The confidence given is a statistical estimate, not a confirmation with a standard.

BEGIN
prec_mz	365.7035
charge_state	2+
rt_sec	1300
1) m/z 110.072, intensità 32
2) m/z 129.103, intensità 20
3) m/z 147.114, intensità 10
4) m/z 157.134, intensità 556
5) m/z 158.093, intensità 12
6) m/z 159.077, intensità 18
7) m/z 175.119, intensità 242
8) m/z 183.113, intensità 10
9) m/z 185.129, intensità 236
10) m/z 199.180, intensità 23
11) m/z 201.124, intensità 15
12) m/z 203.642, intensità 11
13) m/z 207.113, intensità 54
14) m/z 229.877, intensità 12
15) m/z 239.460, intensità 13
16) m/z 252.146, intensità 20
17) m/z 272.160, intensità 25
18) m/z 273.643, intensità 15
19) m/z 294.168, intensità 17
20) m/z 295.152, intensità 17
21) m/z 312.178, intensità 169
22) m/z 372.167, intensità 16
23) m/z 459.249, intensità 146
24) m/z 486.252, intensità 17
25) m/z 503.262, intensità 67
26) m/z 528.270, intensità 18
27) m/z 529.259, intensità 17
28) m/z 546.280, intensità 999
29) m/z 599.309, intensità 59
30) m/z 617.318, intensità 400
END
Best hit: LASFHR
Est. probability: 0.50
Also possible: IASFHR (confidence 0.50)
Ions assigned for the leading candidate:
- 110.072: imm. H
- 157.134: a2+
- 158.093: y1-NH3+
- 159.077: internal-AS
- 175.119: y1+
- 185.129: b2+
- 272.160: b3+
- 273.643: y4++
- 294.168: y2-H2O+
- 295.152: y2-NH3+
- 312.178: y2+
- 372.167: internal-SFH
- 459.249: y3+
- 528.270: y4-H2O+
- 546.280: y4+
- 599.309: y5-H2O+
- 617.318: y5+

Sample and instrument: The sample was obtained from Homo sapiens. Enzyme: trypsin. Dissociation method: HCD.